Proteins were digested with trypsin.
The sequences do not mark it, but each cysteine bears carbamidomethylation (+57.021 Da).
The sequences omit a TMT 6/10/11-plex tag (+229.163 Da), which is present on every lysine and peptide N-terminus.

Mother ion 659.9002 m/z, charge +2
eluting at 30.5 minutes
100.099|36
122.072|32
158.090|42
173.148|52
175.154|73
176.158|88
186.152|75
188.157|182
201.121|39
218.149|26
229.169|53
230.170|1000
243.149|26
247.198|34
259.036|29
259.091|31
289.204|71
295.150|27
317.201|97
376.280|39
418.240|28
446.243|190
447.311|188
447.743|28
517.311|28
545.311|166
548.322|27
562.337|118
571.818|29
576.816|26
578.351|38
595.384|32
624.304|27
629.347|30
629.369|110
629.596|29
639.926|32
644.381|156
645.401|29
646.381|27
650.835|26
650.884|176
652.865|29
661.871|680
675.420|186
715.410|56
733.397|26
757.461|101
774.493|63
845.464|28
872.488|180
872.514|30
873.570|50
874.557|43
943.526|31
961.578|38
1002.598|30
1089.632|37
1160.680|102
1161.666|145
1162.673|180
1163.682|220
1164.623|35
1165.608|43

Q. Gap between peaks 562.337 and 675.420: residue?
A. The gap amounts to 113.083; the matching residue is leucine or isoleucine (L/I) at residue mass 113.084.

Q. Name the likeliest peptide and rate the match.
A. SEVVLDAK (0.99)

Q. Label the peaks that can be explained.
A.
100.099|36 none
122.072|32 none
158.090|42 none
173.148|52 none
175.154|73 none
176.158|88 none
186.152|75 none
188.157|182 none
201.121|39 none
218.149|26 none
229.169|53 none
230.170|1000 cleaved tag
243.149|26 none
247.198|34 none
259.036|29 none
259.091|31 none
289.204|71 a1
295.150|27 none
317.201|97 b1
376.280|39 none
418.240|28 none
446.243|190 b2
447.311|188 y2
447.743|28 none
517.311|28 a3
545.311|166 b3
548.322|27 none
562.337|118 y3
571.818|29 none
576.816|26 none
578.351|38 none
595.384|32 none
624.304|27 none
629.347|30 none
629.369|110 none
629.596|29 none
639.926|32 none
644.381|156 b4
645.401|29 none
646.381|27 none
650.835|26 none
650.884|176 none
652.865|29 none
661.871|680 none
675.420|186 y4
715.410|56 none
733.397|26 none
757.461|101 b5
774.493|63 y5
845.464|28 none
872.488|180 b6
872.514|30 none
873.570|50 none
874.557|43 none
943.526|31 b7
961.578|38 none
1002.598|30 y7
1089.632|37 none
1160.680|102 none
1161.666|145 none
1162.673|180 none
1163.682|220 none
1164.623|35 none
1165.608|43 none